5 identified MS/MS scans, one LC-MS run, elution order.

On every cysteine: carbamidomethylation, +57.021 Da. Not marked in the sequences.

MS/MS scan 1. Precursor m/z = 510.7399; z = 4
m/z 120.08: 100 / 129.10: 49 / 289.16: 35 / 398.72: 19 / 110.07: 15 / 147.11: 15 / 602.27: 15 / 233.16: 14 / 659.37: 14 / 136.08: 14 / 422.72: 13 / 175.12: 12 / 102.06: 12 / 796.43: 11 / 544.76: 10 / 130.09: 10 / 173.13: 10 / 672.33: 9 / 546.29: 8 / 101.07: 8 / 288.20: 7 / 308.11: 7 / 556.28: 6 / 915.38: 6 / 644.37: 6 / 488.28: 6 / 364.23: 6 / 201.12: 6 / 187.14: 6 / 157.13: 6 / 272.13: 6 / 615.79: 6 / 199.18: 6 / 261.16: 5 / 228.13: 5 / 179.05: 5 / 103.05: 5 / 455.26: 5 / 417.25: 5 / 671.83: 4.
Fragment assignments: 175.12: y1 | 289.16: y2 | 422.72: y7(2+) | 544.76: y9(2+) | 602.27: y10(2+) | 272.13: y2-NH3 | 556.28: y5-H2O | 672.33: b6-H2O | 102.06: imm. E | 120.08: imm. F
Leading candidate: FKVGEEFDEDNRGLDNR, probable
Mods: none | Elemental formula: C86H130N26O32 | Backbone bonds with an ion: 5 of 16 | Residues whose order the peaks leave open: F1-F7, E9-D10, N11-D15

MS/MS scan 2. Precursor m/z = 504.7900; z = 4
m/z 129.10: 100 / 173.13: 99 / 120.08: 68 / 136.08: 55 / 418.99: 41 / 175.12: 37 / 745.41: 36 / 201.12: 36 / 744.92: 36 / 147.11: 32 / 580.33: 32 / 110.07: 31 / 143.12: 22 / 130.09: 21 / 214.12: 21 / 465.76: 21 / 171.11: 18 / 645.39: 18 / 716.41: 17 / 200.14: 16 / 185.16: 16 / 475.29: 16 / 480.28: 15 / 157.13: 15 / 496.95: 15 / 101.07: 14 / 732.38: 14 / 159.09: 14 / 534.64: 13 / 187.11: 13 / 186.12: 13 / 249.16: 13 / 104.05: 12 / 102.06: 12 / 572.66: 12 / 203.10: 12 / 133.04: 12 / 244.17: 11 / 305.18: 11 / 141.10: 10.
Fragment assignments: 175.12: y1 | 480.28: y10(2+) | 580.33: y12(2+) | 716.41: y15(2+) | 744.92: y16(2+) | 496.95: y16(3+) | 534.64: y17(3+) | 572.66: y18(3+) | 201.12: b2 | 173.13: a2 | 745.41: y16(2+) isotope
Leading candidate: SLVNLGGSKSISISVARGGGR at M+1, probable
Mods: none | Elemental formula: C84H151N29O28 | Backbone bonds with an ion: 8 of 20 | Residues whose order the peaks leave open: S1-L2, G7-K9, S10-I11, S12-G20

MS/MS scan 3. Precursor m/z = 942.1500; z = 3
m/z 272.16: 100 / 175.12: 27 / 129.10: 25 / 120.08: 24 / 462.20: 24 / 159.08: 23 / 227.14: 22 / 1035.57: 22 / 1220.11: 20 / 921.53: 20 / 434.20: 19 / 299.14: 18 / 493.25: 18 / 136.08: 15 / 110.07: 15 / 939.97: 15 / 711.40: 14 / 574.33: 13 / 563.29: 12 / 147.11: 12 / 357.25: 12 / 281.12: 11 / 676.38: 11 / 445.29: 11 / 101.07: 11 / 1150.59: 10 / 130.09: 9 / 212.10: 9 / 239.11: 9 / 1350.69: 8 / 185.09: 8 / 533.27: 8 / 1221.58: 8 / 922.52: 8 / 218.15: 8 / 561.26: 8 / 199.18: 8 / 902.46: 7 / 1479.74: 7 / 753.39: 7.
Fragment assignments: 175.12: y1 | 445.29: y4 | 574.33: y5 | 711.40: y6 | 921.53: y8 | 1035.57: y9 | 1150.59: y10 | 1350.69: y12 | 1479.74: y13 | 939.97: y17(2+) | 1220.11: y22(2+) | 159.08: b2 | 272.16: b3 | 185.09: internal-PS | 212.10: internal-NP | 281.12: internal-PSN-H2O | 299.14: internal-PSN | 462.20: internal-PSNY | 101.07: imm. Q | 110.07: imm. H | 136.08: imm. Y
Leading candidate: TGLIPSNYVAEQAESIDNPLHEAAKR at M+1, probable
Mods: none | Elemental formula: C122H195N35O42 | Backbone bonds with an ion: 13 of 25 | Residues whose order the peaks leave open: T1-G2, P5-V9, A10-A13, S15-I16, P19-L20, A23-K25

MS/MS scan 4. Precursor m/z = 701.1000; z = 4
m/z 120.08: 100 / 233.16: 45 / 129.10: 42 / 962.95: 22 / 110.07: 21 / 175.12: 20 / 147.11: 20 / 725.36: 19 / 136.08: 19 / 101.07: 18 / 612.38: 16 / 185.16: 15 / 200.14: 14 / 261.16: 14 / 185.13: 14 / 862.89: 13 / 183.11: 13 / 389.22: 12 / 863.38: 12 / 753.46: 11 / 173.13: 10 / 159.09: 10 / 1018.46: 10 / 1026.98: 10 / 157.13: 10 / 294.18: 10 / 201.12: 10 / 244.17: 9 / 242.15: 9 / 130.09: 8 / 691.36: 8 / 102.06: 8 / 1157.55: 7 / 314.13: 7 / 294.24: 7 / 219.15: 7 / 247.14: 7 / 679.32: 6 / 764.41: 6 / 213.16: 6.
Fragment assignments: 175.12: y1 | 612.38: y5 | 725.36: y12(2+) | 862.89: y14(2+) | 962.95: y16(2+) | 1026.98: y17(2+) | 261.16: b2 | 389.22: b3 | 1018.46: y17-NH3(2+) | 233.16: a2 | 173.13: internal-SI-CO | 183.11: internal-SI-H2O | 201.12: internal-SI | 219.15: internal-VF-CO | 242.15: internal-IQ | 247.14: internal-VF | 101.07: imm. Q | 102.06: imm. E | 110.07: imm. H | 120.08: imm. F
Leading candidate: FIQVFLQSICDGERDENHPNLIR at M+1, probable; alternatively FIQVFLQ[+0.9840]SICDGERDENHPNLIR, outside chance
Mods: only the fixed ones | Elemental formula: C122H190N36O38S | Backbone bonds with an ion: 8 of 22 | Residues whose order the peaks leave open: F1-I2, V4-L6, S8-I9, C10-D11, G12-H18, P19-I22

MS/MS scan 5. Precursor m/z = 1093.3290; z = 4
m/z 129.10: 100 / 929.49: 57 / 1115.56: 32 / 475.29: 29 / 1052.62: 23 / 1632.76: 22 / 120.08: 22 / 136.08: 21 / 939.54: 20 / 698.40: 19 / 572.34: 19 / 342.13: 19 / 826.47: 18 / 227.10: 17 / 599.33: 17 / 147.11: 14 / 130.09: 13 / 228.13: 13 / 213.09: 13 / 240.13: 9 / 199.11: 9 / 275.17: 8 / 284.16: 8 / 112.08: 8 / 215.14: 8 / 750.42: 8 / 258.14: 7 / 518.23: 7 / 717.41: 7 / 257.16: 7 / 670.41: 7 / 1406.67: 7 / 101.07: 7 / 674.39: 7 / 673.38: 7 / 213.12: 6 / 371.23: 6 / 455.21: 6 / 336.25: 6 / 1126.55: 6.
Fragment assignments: 147.11: y1 | 275.17: y2 | 475.29: y4 | 717.41: y6 | 929.49: y8 | 1115.56: y10 | 1406.67: y12 | 1632.76: y14 | 371.23: b3 | 599.33: b5 | 698.40: b6 | 826.47: b7 | 939.54: b8 | 1052.62: b9 | 750.42: b13(2+) | 129.10: y1-H2O | 130.09: y1-NH3 | 257.16: y2-H2O | 258.14: y2-NH3 | 670.41: a6 | 199.11: internal-PE-CO | 213.09: internal-PD | 215.14: internal-TL | 227.10: internal-PE | 228.13: internal-VQ | 342.13: internal-EPD | 455.21: internal-DLPE | 518.23: internal-PEYQ | 101.07: imm. Q | 120.08: imm. F | 136.08: imm. Y
Leading candidate: KLEEVVQILGDKFPCTLVAQKIDLPEYQGEPDEISIQK, probable
Mods: only the fixed ones | Elemental formula: C196H317N47O63S | Backbone bonds with an ion: 15 of 37 | Residues whose order the peaks leave open: K1-E3, E4-V5, G10-F13, P14-L24, P25-E26, Y27-Q28, G29-E30, P31-D32, E33-I34, S35-I36

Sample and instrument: The analysed material came from Homo sapiens. The study maps proteome changes in primary human peripheral blood mononuclear cells upon inflammatory stimulation and subsequent dexamethasone treatment. This dataset holds the cytoplasmic protein fraction of untreated control cells from three donors, each analysed as four subsamples with two runs each. Experimental condition: material: peripheral blood mononuclear cells; treatment: untreated control; extract: cytoplasmic proteins; method: LC-MS/MS, Q Exactive. Digestion was done with trypsin. Fragment ions were generated by HCD.